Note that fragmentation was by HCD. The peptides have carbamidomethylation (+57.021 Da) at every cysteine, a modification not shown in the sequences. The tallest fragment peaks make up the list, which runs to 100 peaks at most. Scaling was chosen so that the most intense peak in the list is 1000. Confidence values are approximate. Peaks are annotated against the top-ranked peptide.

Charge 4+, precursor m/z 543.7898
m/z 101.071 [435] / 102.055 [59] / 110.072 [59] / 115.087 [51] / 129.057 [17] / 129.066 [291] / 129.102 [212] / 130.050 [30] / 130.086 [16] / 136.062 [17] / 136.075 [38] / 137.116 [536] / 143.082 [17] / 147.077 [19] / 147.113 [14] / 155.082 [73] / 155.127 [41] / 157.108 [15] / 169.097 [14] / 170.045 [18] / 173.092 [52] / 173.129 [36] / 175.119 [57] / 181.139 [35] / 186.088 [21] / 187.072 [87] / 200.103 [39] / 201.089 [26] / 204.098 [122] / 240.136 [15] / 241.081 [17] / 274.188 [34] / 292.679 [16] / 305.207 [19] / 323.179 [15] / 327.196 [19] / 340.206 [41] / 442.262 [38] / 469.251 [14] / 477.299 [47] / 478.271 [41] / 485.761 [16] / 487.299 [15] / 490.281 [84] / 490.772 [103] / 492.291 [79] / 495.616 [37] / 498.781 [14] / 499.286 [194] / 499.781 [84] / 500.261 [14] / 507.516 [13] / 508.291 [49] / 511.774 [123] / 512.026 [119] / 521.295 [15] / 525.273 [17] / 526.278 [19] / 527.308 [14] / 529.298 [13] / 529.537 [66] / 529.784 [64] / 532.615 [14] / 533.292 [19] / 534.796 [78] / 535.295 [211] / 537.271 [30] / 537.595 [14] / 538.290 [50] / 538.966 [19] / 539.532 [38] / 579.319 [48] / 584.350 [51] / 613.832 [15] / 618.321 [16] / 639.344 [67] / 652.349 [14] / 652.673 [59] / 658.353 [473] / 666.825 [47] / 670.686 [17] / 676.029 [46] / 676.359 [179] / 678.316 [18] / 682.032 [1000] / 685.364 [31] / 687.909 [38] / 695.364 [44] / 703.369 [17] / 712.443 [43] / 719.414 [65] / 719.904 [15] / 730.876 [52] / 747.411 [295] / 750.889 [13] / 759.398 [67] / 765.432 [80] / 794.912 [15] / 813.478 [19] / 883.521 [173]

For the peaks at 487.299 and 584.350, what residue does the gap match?
A gap of 97.051 fits proline (P), residue mass 97.053.

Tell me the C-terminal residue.
Arginine (R).

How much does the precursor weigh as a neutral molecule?
It comes to 2171.130 Da, via (m/z − 1.00728) × 4.

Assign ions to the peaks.
175.119 [y1 +R]; 487.299 [y4 +AQI]; 584.350 [y5 +P]; 292.679 [y5 2+]; 712.443 [y6 +K]; 492.291 [y8 2+ +RD]; 613.832 [y10 2+ +QD]; 695.364 [y11 2+ +Y]; 759.398 [y13 2+ +GA]; 639.344 [y17 3+]; 658.353 [y18 3+ +G]; 682.032 [y19 3+ +A]; 511.774 [y19 4+]; 529.537 [y20 4+ +A]; 129.066 [b2 +GA]; 200.103 [b3 +A]; 157.108 [y1-H2O]; 101.071 [a2]; 539.532 [p-NH3 4+]; 186.088 [internal AGG]; 136.075 [immonium Y]; 512.026 [y19 4+ M+1]; 529.784 [y20 4+ M+1]

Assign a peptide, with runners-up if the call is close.
GAAGGRGKGAYQDRDKPAQIR [99%]